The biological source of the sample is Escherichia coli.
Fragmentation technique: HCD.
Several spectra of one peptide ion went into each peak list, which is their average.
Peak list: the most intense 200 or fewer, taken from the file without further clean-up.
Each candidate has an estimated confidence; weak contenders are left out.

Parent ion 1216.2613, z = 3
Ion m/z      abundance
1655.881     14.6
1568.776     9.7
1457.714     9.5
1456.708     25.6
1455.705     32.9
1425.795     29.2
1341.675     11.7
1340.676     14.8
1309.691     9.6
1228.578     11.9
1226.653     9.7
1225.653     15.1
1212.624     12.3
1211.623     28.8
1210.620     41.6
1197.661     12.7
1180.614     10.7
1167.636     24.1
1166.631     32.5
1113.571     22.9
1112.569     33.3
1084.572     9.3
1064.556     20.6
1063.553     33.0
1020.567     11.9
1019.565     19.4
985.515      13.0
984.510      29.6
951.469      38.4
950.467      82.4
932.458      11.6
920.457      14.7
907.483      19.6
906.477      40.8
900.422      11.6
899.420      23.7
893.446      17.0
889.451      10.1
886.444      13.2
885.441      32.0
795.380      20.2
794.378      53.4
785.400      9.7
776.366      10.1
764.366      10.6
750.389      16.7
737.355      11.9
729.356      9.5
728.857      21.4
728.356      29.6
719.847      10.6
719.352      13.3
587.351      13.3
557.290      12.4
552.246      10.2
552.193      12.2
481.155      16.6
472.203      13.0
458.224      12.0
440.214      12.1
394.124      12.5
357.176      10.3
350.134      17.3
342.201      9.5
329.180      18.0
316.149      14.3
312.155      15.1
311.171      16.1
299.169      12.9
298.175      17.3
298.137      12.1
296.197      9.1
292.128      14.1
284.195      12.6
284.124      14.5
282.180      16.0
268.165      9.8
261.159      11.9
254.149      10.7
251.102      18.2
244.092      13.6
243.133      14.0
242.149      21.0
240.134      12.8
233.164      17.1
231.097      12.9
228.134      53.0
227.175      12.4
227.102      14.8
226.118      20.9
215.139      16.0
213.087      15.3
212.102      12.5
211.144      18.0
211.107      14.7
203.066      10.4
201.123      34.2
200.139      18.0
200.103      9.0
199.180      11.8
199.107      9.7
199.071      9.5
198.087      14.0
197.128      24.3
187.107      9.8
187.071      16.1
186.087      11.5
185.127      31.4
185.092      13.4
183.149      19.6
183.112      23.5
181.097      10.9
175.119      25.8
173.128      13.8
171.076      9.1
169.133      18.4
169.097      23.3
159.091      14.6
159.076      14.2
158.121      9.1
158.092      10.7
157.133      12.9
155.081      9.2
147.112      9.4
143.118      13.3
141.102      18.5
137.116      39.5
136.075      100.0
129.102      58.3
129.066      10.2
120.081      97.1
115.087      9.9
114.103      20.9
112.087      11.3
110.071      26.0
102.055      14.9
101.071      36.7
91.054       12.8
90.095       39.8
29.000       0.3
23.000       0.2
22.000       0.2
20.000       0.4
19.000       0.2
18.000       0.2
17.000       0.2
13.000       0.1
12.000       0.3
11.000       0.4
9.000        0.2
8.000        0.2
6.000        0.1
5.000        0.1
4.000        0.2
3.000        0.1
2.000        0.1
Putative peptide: LNTEVGRDVQLDDLLSDYDAVFLGVGTYQSMRG
Probability: 90%
Share of listed intensity explained: 34%; Protein match: Glutamate synthase [NADPH] small chain (gltD, P09832); Position in protein: 215-247
Peaks accounted for: imm. Q 101.07, imm. E 102.06, imm. R-NH3 112.09, imm. F 120.08, imm. Y 136.08, a2 200.14, b2-NH3 211.11, b2 228.13, int LSD-H2O 298.14, b3-H2O 311.17, b3-NH3 312.16, int LSD 316.15, b3 329.18, int DLL 342.20, int YDA 350.13, int QLD 357.18, int DYD 394.12, b4-H2O 440.21, b4 458.22, int QLDD 472.20, int SDYD 481.16, b5 557.29, b13-H2O²⁺ 719.35, b13-H2O²⁺ 13C 719.85, b13²⁺ 728.36, b13²⁺ 13C 728.86, b13²⁺ 13C2 729.36, b8 885.44, b8 13C 886.44, b9 984.51, b9 13C 985.52, a10 1084.57, b10 1112.57, b10 13C 1113.57, a11 1197.66, b11 1225.65, b11 13C 1226.65, b12 1340.68, b12 13C 1341.68, b13 1455.71, b13 13C 1456.71, b13 13C2 1457.71, b14 1568.78